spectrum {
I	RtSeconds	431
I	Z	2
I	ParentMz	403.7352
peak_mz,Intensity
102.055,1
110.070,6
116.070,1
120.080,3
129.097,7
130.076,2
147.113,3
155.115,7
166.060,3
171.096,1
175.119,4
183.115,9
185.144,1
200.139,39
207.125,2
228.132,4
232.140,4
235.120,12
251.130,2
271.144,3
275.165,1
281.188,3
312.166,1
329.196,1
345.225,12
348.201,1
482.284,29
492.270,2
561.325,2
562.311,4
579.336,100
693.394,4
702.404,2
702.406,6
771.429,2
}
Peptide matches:
* NLPHLGR 0.99
Calculated mass: 805.4559 Da | Precursor error: -0.0 ppm | Precursor neutral mass: 805.456 Da | Termini: one end was not made by the enzyme
Peak identities: {"175.119": "y1", "232.140": "y2", "345.225": "y3", "482.284": "y4", "579.336": "y5", "228.132": "b2", "562.311": "y5-NH3", "200.139": "a2", "207.125": "int(PH-CO)", "235.120": "int(PH)", "348.201": "int(LPH)", "110.070": "H immonium"}

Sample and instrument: The proteins underwent trypsin digestion.